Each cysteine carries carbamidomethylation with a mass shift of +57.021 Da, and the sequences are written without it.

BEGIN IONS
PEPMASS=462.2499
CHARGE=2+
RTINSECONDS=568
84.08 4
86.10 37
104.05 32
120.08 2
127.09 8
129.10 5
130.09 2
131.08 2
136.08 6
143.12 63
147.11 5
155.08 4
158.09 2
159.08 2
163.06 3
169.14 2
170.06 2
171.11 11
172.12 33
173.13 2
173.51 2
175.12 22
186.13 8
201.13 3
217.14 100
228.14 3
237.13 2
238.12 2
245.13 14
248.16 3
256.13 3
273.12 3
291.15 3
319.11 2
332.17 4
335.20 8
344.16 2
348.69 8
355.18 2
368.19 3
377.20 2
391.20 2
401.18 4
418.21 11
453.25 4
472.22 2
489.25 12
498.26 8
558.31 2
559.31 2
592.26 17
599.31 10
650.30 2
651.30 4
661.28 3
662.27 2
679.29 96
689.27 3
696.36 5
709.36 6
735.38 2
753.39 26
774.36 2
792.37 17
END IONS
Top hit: GIGPTYSTK, 0.99
Modified residues: none; Elemental formula: C41H66N10O14; Theoretical neutral mass: 922.4760 Da; Explained intensity: 34%; Cleavages seen: 7 of 8; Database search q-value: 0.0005; Protein match: Adenylosuccinate synthetase (ADE12, P80210); Residues: 137-145; Stretches of unproven order: G1-I2
Annotated peaks: 84.08 -> imm K-17; 86.10 -> imm L/I; 129.10 -> y(1)-18; 130.09 -> y(1)-17; 136.08 -> imm Y; 143.12 -> a(2); 147.11 -> y(1); 171.11 -> b(2); 228.14 -> b(3); 238.12 -> int GPT-18; 248.16 -> y(2); 256.13 -> int GPT; 291.15 -> y(5)-18(2+); 335.20 -> y(3); 348.69 -> y(6)(2+); 368.19 -> y(7)-18(2+); 377.20 -> y(7)(2+); 453.25 -> p-18(2+); 498.26 -> y(4); 599.31 -> y(5); 696.36 -> y(6); 735.38 -> y(7)-18; 753.39 -> y(7)

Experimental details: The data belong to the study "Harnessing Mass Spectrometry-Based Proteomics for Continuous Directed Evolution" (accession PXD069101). Organism(s): Saccharomyces cerevisiae. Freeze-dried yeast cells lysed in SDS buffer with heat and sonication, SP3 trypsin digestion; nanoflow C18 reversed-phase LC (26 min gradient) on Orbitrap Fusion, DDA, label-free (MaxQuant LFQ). Sample details: method: nano C18 LC, Orbitrap Fusion DDA, label-free. Protease: trypsin. Dissociation method: HCD.